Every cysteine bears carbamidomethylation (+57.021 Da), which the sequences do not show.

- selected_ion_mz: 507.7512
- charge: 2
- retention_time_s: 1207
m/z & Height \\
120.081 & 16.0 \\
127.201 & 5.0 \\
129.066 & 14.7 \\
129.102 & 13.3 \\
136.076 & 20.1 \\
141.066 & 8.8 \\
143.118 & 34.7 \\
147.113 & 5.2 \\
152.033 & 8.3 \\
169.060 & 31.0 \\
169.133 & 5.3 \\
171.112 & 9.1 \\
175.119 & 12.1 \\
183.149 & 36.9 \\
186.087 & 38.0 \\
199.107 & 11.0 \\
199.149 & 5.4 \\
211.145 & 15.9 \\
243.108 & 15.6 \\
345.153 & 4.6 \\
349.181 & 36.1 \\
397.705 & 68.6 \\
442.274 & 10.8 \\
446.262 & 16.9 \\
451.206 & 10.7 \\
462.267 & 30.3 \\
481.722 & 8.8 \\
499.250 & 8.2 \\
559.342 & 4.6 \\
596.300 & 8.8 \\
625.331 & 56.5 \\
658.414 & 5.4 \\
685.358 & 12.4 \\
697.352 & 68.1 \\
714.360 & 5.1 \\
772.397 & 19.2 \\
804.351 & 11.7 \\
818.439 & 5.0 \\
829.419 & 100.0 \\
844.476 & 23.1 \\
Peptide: GQGFYLSSR
ID confidence: secure
Other contenders: none
Mods: none
Chemical formula: C45H67N13O14
Monoisotopic mass: 1013.4930 Da
Mass error: -5.1 ppm
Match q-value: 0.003
Organism: Stylophora pistillata
Observed mass: 1013.488 Da
Termini: one end was not made by the enzyme
Interpreted peaks: {"175.119": "y1", "349.181": "y3", "462.267": "y4", "625.331": "y5", "772.397": "y6", "829.419": "y7", "186.087": "b2", "243.108": "b3", "169.060": "b2-NH3", "120.081": "F immonium", "136.076": "Y immonium"}

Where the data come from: Proteins were digested with trypsin. Fragmentation was done with HCD.